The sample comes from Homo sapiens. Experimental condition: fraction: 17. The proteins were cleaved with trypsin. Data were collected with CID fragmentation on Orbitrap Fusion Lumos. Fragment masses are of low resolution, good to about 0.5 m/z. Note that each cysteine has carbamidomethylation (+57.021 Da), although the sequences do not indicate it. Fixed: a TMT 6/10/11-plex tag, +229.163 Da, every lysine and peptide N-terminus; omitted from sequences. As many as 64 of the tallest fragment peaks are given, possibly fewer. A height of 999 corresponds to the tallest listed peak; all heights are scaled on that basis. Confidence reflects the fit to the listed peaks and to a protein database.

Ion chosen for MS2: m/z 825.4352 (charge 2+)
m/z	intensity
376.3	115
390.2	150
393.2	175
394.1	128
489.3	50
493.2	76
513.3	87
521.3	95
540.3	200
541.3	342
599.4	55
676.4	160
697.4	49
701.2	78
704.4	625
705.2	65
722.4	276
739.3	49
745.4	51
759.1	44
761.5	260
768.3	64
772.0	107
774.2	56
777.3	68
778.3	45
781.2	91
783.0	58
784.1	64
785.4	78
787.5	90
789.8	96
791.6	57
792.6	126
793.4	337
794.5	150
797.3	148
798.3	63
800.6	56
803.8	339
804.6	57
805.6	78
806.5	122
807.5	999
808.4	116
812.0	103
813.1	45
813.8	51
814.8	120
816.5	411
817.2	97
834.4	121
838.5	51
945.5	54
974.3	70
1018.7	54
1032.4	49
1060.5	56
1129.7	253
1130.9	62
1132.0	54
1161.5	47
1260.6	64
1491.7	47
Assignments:
- 376.3: y1
- 390.2: b1
- 489.3: y2
- 493.2: a2
- 521.3: b2
- 817.2: prec-17(2+)
- 834.4: b5
- 945.5: y6
- 1060.5: b7
- 1129.7: y8
- 1130.9: y8+i
- 1161.5: b8
- 1260.6: y9
Putative peptide: CMPSEPETIK (99%)
PTMs: only the fixed ones | Molecular formula: C65[13C]8H122N14[15N]2O22S2 | Mass error: -0.7 ppm | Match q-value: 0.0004 | Measured neutral mass: 1648.856 Da | Order taken from the database: P3-S4, P6-E7